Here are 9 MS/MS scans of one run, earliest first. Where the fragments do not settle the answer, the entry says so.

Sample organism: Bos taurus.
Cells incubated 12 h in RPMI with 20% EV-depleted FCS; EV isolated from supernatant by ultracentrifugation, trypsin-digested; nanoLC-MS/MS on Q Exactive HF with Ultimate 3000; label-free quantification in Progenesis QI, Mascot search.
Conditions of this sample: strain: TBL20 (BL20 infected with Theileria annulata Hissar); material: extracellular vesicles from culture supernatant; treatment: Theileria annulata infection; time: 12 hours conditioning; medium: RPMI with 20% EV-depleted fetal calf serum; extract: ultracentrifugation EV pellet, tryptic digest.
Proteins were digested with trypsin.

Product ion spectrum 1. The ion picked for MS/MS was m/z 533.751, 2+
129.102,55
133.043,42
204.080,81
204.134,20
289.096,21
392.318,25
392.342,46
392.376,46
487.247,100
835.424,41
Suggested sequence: C[Carbamidomethyl]AGYKPGEGK - strong, 90%
Modifications: carbamidomethylation on C1
Matched intensity: 75%
Bonds covered: 4 of 9
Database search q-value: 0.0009
Organism: Bos taurus
Neutral mass: 1065.487 Da
Peak assignments: y1-H2O at 129.102 | a1 at 133.043 | a2 at 204.080 | y2 at 204.134 | b3 at 289.096 | y5 at 487.247 | y8 at 835.424

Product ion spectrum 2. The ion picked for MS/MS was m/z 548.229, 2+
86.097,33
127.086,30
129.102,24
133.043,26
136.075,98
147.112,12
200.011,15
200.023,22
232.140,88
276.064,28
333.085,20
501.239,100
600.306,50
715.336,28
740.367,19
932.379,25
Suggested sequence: YGC[Carbamidomethyl]DVGPDGR - very strong, 99%
Modifications: carbamidomethylation on C3
Matched intensity: 75%
Bonds covered: 5 of 9
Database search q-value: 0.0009
Neutral mass: 1094.443 Da
Peak assignments: imm C(cam) at 133.043 | imm Y at 136.075 | y2 at 232.140 | C[Carbamidomethyl]D internal at 276.064 | GC[Carbamidomethyl]D internal at 333.085 | y5 at 501.239 | y6 at 600.306 | y7 at 715.336 | y9 at 932.379

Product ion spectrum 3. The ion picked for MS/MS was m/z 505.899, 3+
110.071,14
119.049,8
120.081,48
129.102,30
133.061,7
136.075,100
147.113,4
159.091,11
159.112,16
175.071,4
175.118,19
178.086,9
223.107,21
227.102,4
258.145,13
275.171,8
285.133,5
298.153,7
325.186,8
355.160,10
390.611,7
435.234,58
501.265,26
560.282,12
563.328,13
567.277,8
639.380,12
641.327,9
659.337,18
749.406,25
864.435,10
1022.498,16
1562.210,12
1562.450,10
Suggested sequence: YSDQGTDWKPYR - very strong, 99%
Modifications: none
Matched intensity: 48%
Bonds covered: 6 of 11
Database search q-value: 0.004
Organism: Bos taurus
Neutral mass: 1514.675 Da
Peak assignments: imm Y at 136.075 | imm W at 159.091 | y1 at 175.118 | a2 at 223.107 | y3 at 435.234 | y4 at 563.328 | y9-NH3^2 at 567.277 | y5 at 749.406 | y6 at 864.435 | y8 at 1022.498

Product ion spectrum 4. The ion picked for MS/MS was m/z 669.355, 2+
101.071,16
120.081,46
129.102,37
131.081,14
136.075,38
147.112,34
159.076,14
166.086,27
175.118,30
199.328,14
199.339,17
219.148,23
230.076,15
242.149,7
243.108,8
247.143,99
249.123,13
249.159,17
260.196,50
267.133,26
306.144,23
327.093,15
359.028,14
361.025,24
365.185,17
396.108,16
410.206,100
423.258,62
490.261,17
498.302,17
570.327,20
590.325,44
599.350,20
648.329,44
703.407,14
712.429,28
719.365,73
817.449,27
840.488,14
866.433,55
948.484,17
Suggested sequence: KAAQVTIQSSGTF - very strong, 99%
Modifications: none
Matched intensity: 19%
Bonds covered: 6 of 12
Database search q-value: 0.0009
Organism: Bos taurus
Neutral mass: 1336.695 Da
Peak assignments: imm Q at 101.071 | imm F at 120.081 | y1 at 166.086 | y2-H2O at 249.123 | y2 at 267.133 | y3-H2O at 306.144 | b5 at 498.302 | b6 at 599.350 | b7 at 712.429 | b8 at 840.488

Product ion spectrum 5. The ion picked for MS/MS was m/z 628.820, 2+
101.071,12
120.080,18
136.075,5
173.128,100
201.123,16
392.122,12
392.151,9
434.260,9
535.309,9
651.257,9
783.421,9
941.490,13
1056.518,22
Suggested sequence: TVDGTTFTSSIK - strong, 90%
Modifications: none
Matched intensity: 80%
Bonds covered: 5 of 11
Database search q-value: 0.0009
Organism: Bos taurus
Neutral mass: 1255.625 Da
Peak assignments: imm F at 120.080 | a2 at 173.128 | b2 at 201.123 | y4 at 434.260 | y5 at 535.309 | y7 at 783.421 | y9 at 941.490 | y10 at 1056.518

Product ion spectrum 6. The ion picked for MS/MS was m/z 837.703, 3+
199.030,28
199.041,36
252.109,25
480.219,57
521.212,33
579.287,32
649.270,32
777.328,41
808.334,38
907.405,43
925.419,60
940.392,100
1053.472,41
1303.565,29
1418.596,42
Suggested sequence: HNVEVC[Carbamidomethyl]SVPAN[Deamidated]SYIYQQGC[Carbamidomethyl]ER - strong, 90%
Modifications: carbamidomethylation on C6, deamidation on N11 and carbamidomethylation on C19
Matched intensity: 90%
Bonds covered: 11 of 20
Organism: Bos taurus
Neutral mass: 2510.087 Da
Peak assignments: b2 at 252.109 | b4 at 480.219 | y4 at 521.212 | b5 at 579.287 | y5 at 649.270 | y6 at 777.328 | b7-H2O at 808.334 | b8-H2O at 907.405 | b8 at 925.419 | y7 at 940.392 | y8 at 1053.472 | y10 at 1303.565 | y11 at 1418.596

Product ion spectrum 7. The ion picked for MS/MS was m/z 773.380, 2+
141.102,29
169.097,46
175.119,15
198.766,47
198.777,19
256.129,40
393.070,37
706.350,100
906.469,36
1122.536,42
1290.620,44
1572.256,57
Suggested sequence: PASPATDTVPAFSER - strong, 90%
Modifications: none
Matched intensity: 69%
Bonds covered: 6 of 14
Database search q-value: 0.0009
Organism: Bos taurus
Neutral mass: 1544.745 Da
Peak assignments: a2 at 141.102 | b2 at 169.097 | y1 at 175.119 | b3 at 256.129 | y6 at 706.350 | y8 at 906.469 | y10 at 1122.536 | y12 at 1290.620

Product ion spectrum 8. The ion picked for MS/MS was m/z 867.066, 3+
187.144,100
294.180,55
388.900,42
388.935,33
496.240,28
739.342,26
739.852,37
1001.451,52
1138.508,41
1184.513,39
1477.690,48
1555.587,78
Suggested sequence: TIQSELGDYDPELHGADYVSDFK - weak, 60%
Neutral mass: 2598.176 Da
Peak assignments: a2 at 187.144 | y2 at 294.180 | y4 at 496.240 | y13^2 at 739.342 | y9 at 1001.451 | y10 at 1138.508 | y21-NH3^2 at 1184.513 | y13 at 1477.690

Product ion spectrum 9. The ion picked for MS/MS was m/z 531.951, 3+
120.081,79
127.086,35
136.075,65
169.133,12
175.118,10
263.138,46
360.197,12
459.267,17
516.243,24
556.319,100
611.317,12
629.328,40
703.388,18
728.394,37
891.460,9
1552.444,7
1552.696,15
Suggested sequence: [Carbamidomethyl]-PPYTIVYFPVQGR - moderate, 70%
Neutral mass: 1592.831 Da
Peak assignments: imm F at 120.081 | a1 at 127.086 | imm Y at 136.075 | y1 at 175.118 | VY internal at 263.138 | y3 at 360.197 | y4 at 459.267 | b4 at 516.243 | y5 at 556.319 | b5-H2O at 611.317 | b5 at 629.328 | y6 at 703.388 | b6 at 728.394 | b7 at 891.460